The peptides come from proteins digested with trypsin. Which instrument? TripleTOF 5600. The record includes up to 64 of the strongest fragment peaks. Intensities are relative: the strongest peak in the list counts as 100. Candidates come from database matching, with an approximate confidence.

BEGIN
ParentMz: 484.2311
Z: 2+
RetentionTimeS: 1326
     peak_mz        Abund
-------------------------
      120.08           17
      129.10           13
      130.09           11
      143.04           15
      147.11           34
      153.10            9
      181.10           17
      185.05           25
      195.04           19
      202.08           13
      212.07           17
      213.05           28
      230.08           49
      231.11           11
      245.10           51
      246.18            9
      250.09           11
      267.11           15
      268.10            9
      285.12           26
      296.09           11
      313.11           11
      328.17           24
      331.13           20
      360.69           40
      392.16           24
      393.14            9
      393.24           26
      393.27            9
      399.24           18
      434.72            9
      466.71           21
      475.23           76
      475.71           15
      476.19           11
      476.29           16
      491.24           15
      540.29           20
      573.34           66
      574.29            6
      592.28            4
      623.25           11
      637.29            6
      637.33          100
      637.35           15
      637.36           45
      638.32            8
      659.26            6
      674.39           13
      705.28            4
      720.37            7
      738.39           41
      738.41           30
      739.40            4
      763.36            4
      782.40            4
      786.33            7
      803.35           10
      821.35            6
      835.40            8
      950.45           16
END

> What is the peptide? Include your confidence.
DNTPM[+15.9949]FVK
Estimated confidence: 99%
Alternatives: n/a

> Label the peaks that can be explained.
y(5): 637.33
p-H2O²⁺: 475.23
PM[+15.9949] internal: 245.10
b(2): 230.08
y(6): 738.39
y(6)-H2O²⁺: 360.69
y(1): 147.11
b(2)-NH3: 213.05
y(3): 393.24
PM[+15.9949]F internal: 392.16
y(4): 540.29
b(2)-H2O: 212.07
imm F: 120.08
y(1)-H2O: 129.10
a(2): 202.08
y(1)-NH3: 130.09
b(3)-H2O: 313.11
b(7)-H2O: 803.35
y(2): 246.18
y(7)-NH3: 835.40
y(6)-H2O: 720.37
b(7): 821.35

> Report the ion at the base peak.
m/z 637.33 is labelled y(5), which refers to the last 5 residues (PMFVK), charge 1+.